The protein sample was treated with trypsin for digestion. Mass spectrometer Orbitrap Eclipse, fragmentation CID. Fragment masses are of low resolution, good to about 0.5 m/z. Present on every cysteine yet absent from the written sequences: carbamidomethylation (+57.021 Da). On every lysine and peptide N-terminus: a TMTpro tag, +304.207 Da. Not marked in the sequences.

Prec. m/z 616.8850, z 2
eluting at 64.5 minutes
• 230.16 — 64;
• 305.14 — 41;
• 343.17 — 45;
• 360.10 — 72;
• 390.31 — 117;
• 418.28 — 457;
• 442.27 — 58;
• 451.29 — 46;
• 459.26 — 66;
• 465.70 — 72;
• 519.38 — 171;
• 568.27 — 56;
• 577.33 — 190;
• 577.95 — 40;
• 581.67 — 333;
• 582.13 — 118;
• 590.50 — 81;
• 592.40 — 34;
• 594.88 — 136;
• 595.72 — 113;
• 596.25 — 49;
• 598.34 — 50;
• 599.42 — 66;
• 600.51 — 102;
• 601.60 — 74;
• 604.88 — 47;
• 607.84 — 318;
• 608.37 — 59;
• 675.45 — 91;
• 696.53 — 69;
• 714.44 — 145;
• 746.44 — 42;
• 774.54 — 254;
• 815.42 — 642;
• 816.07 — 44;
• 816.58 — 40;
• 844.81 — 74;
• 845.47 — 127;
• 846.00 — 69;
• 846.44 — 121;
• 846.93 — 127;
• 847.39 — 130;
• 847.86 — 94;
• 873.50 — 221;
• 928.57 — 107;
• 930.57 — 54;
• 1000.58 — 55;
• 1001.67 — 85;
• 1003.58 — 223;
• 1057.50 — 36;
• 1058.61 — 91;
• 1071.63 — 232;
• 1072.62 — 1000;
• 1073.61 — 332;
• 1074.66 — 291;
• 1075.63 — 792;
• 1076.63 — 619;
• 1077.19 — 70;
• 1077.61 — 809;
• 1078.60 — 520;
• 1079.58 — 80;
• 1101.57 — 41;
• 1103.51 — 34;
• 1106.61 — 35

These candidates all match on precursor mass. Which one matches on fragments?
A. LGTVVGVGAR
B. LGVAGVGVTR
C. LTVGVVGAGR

It's C: LTVGVVGAGR. Compare the matched b and y ions: 8 for A, 3 for B and 13 for C.

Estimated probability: 99%
Peaks accounted for: 815.42 y(9), 418.28 b(1), 607.84 parent-18^2, 774.54 b(5), 873.50 b(6), 519.38 b(2), 714.44 y(8), 390.31 a(1), 600.51 b(3)-18, 675.45 b(4), 1058.61 b(9), 1001.67 b(8), 590.50 a(3), 360.10 y(4), 459.26 y(5), 230.16 y(5)^2, 442.27 y(5)-17, 930.57 b(7), 598.34 y(7)-17, 343.17 y(4)-17